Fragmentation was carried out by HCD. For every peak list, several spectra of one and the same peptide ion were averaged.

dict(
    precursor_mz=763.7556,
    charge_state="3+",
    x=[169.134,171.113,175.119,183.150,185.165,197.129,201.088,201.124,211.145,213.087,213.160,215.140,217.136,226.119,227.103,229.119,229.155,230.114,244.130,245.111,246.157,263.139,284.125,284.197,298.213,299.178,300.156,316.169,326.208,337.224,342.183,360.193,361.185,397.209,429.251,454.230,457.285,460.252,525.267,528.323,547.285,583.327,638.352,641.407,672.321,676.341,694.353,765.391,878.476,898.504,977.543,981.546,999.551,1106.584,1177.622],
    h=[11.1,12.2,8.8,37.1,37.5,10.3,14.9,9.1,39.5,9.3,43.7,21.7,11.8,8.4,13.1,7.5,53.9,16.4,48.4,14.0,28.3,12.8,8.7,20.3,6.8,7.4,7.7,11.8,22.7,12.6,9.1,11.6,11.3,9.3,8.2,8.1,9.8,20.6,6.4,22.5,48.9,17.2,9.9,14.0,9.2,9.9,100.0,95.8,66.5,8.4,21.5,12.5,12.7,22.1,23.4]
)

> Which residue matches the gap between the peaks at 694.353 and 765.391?
Peak-to-peak difference 71.038; matches alanine (A), residue mass 71.037.

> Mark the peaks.
246.157 -> y2 +RA; 361.185 -> y3 +D; 460.252 -> y4 +V; 547.285 -> y5 +S; 694.353 -> y6 +F; 765.391 -> y7 +A; 878.476 -> y8 +I; 977.543 -> y9 +V; 1106.584 -> y10 +E; 1177.622 -> y11 +A; 213.160 -> b2 +LV; 457.285 -> b4 +ML; 528.323 -> b5 +A; 641.407 -> b6 +L; 898.504 -> b9 +GAE; 999.551 -> b10 +T; 676.341 -> y6-H2O; 981.546 -> b10-H2O; 185.165 -> a2; 171.113 -> internal LG; 197.129 -> internal TL-H2O; 201.088 -> internal AE; 201.124 -> internal EV-CO; 215.140 -> internal TL; 229.119 -> internal EV; 284.197 -> internal VIA; 298.213 -> internal LAL; 300.156 -> internal AEV; 316.169 -> internal MLA; 429.251 -> internal MLAL

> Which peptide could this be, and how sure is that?
LVMLALGAETLAEVIAFSVDRA (99%)

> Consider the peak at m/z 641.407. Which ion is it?
It is b6 at m/z 641.407: the first 6 residues (LVMLAL), charge 1+.